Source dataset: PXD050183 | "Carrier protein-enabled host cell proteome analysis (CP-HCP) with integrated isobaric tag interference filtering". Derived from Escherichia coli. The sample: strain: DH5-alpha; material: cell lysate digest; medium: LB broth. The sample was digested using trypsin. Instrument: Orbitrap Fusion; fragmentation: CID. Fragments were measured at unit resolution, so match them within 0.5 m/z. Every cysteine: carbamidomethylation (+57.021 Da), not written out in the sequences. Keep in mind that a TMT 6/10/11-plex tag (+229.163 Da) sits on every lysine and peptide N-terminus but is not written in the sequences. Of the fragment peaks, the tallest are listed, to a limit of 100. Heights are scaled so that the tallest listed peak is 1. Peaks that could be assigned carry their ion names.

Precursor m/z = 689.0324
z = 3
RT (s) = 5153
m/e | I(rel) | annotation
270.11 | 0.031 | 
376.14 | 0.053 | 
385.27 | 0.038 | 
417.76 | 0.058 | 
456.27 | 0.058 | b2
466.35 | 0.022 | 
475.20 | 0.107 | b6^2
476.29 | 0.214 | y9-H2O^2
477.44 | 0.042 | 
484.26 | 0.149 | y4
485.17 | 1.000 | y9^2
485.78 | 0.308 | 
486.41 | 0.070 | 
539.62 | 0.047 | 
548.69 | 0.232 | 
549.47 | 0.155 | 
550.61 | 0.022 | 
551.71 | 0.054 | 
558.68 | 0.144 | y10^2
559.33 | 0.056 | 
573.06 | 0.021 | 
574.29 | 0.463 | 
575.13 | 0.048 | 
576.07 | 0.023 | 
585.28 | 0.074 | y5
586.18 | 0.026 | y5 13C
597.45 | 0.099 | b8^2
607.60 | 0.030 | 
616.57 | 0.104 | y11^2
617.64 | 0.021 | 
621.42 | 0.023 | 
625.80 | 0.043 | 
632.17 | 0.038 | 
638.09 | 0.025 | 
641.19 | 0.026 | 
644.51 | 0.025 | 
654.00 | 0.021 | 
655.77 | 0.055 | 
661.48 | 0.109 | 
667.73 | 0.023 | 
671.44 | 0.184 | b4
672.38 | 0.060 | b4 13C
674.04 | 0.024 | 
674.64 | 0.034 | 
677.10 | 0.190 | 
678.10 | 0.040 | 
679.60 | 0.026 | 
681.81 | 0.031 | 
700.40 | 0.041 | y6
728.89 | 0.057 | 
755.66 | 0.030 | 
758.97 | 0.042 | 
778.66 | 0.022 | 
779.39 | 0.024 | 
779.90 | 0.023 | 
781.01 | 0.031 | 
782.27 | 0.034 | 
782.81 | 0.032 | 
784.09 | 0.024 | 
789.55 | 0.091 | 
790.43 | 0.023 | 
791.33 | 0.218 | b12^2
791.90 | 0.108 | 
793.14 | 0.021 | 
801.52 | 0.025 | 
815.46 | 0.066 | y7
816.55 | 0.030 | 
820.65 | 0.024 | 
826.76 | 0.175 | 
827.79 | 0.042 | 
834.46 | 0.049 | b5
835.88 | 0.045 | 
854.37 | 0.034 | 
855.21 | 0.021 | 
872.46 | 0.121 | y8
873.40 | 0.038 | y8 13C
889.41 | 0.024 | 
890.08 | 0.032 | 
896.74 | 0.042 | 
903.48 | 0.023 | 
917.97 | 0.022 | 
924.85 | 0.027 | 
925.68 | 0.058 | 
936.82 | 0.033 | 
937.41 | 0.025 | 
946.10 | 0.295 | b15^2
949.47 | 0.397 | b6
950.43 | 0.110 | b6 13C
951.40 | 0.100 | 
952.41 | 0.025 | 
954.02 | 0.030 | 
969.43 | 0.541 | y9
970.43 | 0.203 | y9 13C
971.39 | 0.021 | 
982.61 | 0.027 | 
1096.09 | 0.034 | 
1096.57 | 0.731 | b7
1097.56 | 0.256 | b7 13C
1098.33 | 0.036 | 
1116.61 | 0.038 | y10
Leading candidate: LLSQYDFPGDDTPIVR
How sure: 0.99
Mods: only the fixed ones
Matched intensity: 57%
Bond coverage: 11 of 15
From protein: Elongation factor Tu (tufA, P0A6N3)
Species: Escherichia coli
Termini: one end was not made by the enzyme